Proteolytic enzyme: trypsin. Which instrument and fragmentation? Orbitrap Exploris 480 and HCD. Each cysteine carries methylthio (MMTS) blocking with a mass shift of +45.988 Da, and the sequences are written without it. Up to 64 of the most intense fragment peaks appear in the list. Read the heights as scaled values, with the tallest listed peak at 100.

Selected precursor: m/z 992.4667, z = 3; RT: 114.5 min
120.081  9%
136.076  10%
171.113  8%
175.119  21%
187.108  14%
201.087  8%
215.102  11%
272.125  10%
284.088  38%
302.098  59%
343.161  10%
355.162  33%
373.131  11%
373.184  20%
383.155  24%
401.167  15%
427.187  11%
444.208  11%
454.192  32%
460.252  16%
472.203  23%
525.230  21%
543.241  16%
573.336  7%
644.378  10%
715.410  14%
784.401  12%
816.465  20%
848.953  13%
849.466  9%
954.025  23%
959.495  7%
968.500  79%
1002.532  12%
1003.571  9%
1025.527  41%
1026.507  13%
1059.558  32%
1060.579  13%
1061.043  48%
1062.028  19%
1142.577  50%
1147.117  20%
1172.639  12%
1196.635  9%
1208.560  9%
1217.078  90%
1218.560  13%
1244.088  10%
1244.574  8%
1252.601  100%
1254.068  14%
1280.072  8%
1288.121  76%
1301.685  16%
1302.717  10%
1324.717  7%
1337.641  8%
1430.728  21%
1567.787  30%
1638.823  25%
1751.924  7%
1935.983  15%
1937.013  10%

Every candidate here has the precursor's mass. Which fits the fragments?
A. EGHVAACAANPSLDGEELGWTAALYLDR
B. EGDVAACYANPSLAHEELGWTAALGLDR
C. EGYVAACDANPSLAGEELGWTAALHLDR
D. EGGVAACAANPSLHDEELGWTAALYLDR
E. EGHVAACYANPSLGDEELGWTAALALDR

Answer: B, EGDVAACYANPSLAHEELGWTAALGLDR.

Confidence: 99%
Peak assignments: Y immonium 136.08; internal VA 171.11; y_1+ 175.12; internal DV-CO 187.11; internal DV 215.10; internal GDV 272.13; b_3-H2O+ 284.09; b_3+ 302.10; internal GDVA 343.16; b_4-H2O+ 383.16; b_4+ 401.17; a_5+ 444.21; b_5-H2O+ 454.19; y_4+ 460.25; b_5+ 472.20; b_6-H2O+ 525.23; b_6+ 543.24; y_5+ 573.34; y_6+ 644.38; y_7+ 715.41; y_14++ 784.40; y_8+ 816.47; y_18-H2O++ 959.50; y_18++ 968.50; y_9+ 1002.53; y_19++ 1025.53; y_10+ 1059.56; y_20++ 1061.04; y_21++ 1142.58; y_11+ 1172.64; y_22-NH3++ 1208.56; y_22++ 1217.08; y_23-NH3++ 1244.09; y_23++ 1252.60; y_24++ 1288.12; y_12+ 1301.69; y_25++ 1337.64; y_13+ 1430.73; y_14+ 1567.79; y_15+ 1638.82; y_16+ 1751.92; y_18+ 1935.98